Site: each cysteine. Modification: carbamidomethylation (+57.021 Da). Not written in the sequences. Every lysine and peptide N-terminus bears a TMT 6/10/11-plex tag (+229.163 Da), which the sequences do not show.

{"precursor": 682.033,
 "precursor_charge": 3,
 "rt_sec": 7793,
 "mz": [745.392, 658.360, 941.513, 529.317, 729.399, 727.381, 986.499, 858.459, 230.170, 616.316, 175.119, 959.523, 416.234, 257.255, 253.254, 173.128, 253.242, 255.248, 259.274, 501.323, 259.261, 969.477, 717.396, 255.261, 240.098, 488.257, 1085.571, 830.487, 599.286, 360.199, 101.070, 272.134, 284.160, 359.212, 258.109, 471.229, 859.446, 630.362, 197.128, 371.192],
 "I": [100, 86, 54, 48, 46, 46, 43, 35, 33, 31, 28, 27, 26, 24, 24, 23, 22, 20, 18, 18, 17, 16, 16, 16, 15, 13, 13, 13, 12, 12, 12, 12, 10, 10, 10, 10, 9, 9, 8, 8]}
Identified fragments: 175.119 (y1), 360.199 (y3), 488.257 (y4), 616.316 (y5), 729.399 (y6), 986.499 (y8), 1085.571 (y9), 359.212 (b1), 416.234 (b2), 529.317 (b3), 658.360 (b4), 745.392 (b5), 959.523 (b7), 272.134 (y2-NH3), 471.229 (y4-NH3), 599.286 (y5-NH3), 969.477 (y8-NH3), 727.381 (b5-H2O), 941.513 (b7-H2O), 501.323 (a3), 630.362 (a4), 717.396 (a5), 240.098 (QE-H2O internal), 258.109 (QE internal), 371.192 (QEL internal), 101.070 (imm. Q), 230.170 (cleaved tag)
Possible identities:
#1 EGIESLTVQELQQANR 99%
Modifications: only the fixed ones | Calculated monoisotopic mass: 2043.0799 Da | Cleavages seen: 12 of 15 | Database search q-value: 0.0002 | From protein: Mitochondrial proton/calcium exchanger protein (MGAL_10B055056, A0A8B6GYG8) | Position in protein: 376-391 | Organism: Mytilus galloprovincialis | Observed mass: 2043.077 Da | Residues whose order the peaks leave open: L6-T7, Q9-E10, A14-N15

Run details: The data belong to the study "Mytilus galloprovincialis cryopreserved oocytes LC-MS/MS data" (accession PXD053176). The sample comes from Mytilus galloprovincialis. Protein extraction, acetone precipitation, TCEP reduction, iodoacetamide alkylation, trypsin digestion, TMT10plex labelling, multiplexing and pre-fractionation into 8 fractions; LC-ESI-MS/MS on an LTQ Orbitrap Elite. Sample details: material: oocytes; multiplexed conditions: seawater control, DMSO 1.5 M, ethylene glycol 1.5 M, each cryoprotectant with flash freezing or monitored slow freezing; fraction: 3. The digesting enzyme was trypsin. Instrument for these spectra: LTQ Orbitrap Elite.